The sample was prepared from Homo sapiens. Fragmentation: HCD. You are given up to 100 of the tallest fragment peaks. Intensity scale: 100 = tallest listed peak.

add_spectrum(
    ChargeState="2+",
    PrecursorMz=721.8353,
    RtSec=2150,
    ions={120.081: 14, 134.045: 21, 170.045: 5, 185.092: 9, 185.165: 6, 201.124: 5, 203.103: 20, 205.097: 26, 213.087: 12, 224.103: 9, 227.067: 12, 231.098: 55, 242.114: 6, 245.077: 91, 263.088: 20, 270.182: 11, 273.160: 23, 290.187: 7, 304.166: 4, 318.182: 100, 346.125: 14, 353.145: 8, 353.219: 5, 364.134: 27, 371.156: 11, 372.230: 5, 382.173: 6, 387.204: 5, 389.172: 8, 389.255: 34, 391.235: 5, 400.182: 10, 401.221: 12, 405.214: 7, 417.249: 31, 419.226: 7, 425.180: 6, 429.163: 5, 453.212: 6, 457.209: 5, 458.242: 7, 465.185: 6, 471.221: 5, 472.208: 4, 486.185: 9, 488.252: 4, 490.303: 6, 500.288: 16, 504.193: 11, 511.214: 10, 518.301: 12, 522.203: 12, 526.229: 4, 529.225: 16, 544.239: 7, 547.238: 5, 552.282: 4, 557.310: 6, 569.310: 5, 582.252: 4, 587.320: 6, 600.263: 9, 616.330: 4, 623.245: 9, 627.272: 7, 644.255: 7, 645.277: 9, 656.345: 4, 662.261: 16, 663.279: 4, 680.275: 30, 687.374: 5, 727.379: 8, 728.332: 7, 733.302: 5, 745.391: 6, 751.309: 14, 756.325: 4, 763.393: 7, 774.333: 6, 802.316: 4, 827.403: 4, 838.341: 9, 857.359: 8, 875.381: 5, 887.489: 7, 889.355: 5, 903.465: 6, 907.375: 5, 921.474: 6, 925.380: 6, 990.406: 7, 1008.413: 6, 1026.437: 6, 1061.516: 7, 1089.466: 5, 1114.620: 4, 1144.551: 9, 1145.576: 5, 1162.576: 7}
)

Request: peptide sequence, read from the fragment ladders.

In neutral form, the 2+ precursor at m/z 721.8353 has a mass of 1441.656 Da.

y series from the C-terminal end, starting value H2O + H+ (19.018):
y1 134.045: +115.027 = D
y2 263.088: +129.043 = E
y3 364.134: +101.046 = T
y4 465.185: +101.051 = T
y5 522.203: +57.018 = G
y6 623.245: +101.042 = T
y7 680.275: +57.030 = G
y8 751.309: +71.034 = A
y9 838.341: +87.032 = S
y10 925.380: +87.039 = S
y11 1026.437: +101.057 = T
Step from the final y ion to the whole peptide (MH+): 416.23 = a gap, left open

From the N-terminus, the b series, with one proton (1.007) as its origin:
b2 205.097: +204.090 = a gap (could be F + G, in either order)
b3 318.182: +113.085 = L/I
b4 417.249: +99.067 = V
b5 518.301: +101.052 = T
b ion 763.393: +245.092 = a gap (could be M + N, in either order)
b ion 921.474: +158.081 = a gap (could be A + S, or G + T, in either order)

What the steps support is <204.090>LVTSSAGTGTTED; they leave the rest open. I and L are not distinguished.

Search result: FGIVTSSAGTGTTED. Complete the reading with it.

204.090 Da is FG, whose residues add up to 204.090.
The peptide's calculated mass is 1441.657 Da.

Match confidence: confident
Labelled peaks: 134.045 y1 | 263.088 y2 | 364.134 y3 | 465.185 y4 | 522.203 y5 | 623.245 y6 | 680.275 y7 | 751.309 y8 | 838.341 y9 | 925.380 y10 | 1026.437 y11 | 205.097 b2 | 318.182 b3 | 417.249 b4 | 518.301 b5 | 763.393 b8 | 921.474 b10 | 245.077 y2-H2O | 346.125 y3-H2O | 504.193 y5-H2O | 662.261 y7-H2O | 733.302 y8-H2O | 907.375 y10-H2O | 1008.413 y11-H2O | 500.288 b5-H2O | 587.320 b6-H2O | 745.391 b8-H2O | 903.465 b10-H2O | 1061.516 b12-H2O | 1162.576 b13-H2O | 290.187 a3 | 389.255 a4 | 490.303 a5 | 185.092 TT-H2O internal | 201.124 VT internal | 203.103 TT internal | 213.087 TE-H2O internal | 231.098 TE internal | 270.182 GIV internal | 120.081 F immonium